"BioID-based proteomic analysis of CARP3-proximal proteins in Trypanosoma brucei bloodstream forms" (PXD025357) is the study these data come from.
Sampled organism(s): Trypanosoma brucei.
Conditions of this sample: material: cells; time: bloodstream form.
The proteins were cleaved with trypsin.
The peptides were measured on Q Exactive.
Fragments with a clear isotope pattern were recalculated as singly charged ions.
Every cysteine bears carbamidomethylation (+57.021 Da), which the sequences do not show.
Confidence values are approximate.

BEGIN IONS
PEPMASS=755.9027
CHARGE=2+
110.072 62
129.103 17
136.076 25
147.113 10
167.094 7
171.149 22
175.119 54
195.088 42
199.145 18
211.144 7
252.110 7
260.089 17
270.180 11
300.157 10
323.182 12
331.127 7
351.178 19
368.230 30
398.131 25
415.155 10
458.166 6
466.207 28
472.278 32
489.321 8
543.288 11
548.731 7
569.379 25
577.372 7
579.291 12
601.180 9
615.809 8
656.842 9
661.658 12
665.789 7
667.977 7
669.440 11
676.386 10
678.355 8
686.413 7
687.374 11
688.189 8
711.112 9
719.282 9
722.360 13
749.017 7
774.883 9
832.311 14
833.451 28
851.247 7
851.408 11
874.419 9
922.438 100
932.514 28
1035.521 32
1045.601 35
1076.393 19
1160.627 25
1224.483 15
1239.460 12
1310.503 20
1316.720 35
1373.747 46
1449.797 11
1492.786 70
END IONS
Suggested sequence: HGGVDIVTNEVSKR - firm
Molecular formula: C63H107N21O22
Monoisotopic mass: 1509.7900 Da
Mass error: +0.6 ppm
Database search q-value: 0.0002
Species: Trypanosoma brucei
Precursor neutral mass: 1509.791 Da
Annotated peaks: 110.072 Imm-H | 167.094 a(2) | 175.119 y(1) | 195.088 b(2) | 252.110 b(3) | 323.182 a(4) | 351.178 b(4) | 466.207 b(5) | 489.321 y(4) | 579.291 b(6) | 678.355 b(7) | 687.374 y(13)(2+) | 833.451 y(7) | 932.514 y(8) | 1045.601 y(9) | 1160.627 y(10) | 1316.720 y(12) | 1373.747 y(13)